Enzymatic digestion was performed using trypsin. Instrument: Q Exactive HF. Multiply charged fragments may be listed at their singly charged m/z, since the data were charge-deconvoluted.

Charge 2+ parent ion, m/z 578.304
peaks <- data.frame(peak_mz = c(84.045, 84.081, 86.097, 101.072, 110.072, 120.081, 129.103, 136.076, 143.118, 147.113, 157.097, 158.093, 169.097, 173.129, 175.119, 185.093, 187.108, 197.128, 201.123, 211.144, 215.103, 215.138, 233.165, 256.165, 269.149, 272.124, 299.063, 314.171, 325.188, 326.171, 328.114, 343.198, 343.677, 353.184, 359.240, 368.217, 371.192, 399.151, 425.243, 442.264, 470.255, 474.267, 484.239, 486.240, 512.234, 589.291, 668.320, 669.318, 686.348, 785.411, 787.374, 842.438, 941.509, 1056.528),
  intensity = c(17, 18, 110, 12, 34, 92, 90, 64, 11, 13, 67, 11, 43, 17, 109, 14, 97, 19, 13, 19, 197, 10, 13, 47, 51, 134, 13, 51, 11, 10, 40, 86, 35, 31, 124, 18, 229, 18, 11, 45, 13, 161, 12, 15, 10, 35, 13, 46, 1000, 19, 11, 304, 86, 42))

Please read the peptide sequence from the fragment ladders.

Precursor m/z 578.304 at 2+ works out to 1154.593 Da neutral mass.

y ions in order from the C-terminus, measured from water plus a proton (19.018):
y1 175.119: +156.101 = R
y3 359.240: +184.121 = maybe A + L/I; order not shown
y4 474.267: +115.027 = D
y5 589.291: +115.024 = D
y6 686.348: +97.057 = P
y7 785.411: +99.063 = V
y8 842.438: +57.027 = G
y9 941.509: +99.071 = V
y10 1056.528: +115.019 = D
Last y ion to MH+: 99.07 = V

The b series goes from the N-terminus, and its starting value is a proton (1.007):
b2 215.103: +214.096 = maybe D + V; order not shown
b3 314.171: +99.068 = V
b4 371.192: +57.021 = G
b5 470.255: +99.063 = V

Reading, N- to C-terminus: VDVGVPDD[gap 184.121]R (unresolved stretches are given as masses).

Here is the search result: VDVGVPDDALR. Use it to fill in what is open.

184.121 = AL (calculated 184.121)
Total: 1154.593 Da calculated, 1154.593 Da from the precursor.

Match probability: 99%
Annotated peaks:
* 86.097 = imm L/I
* 129.103 = internal VG-CO
* 157.097 = internal VG
* 158.093 = y1-NH3+
* 175.119 = y1+
* 187.108 = a2+
* 197.128 = internal VP
* 215.103 = b2+
* 256.165 = internal VGV
* 272.124 = internal DVG
* 314.171 = b3+
* 328.114 = internal PDD
* 343.198 = a4+
* 343.677 = y6++
* 353.184 = b4-H2O+
* 359.240 = y3+
* 371.192 = b4+
* 399.151 = internal PDDA
* 442.264 = a5+
* 470.255 = b5+
* 474.267 = y4+
* 512.234 = internal PDDAL
* 589.291 = y5+
* 669.318 = y6-NH3+
* 686.348 = y6+
* 785.411 = y7+
* 842.438 = y8+
* 941.509 = y9+
* 1056.528 = y10+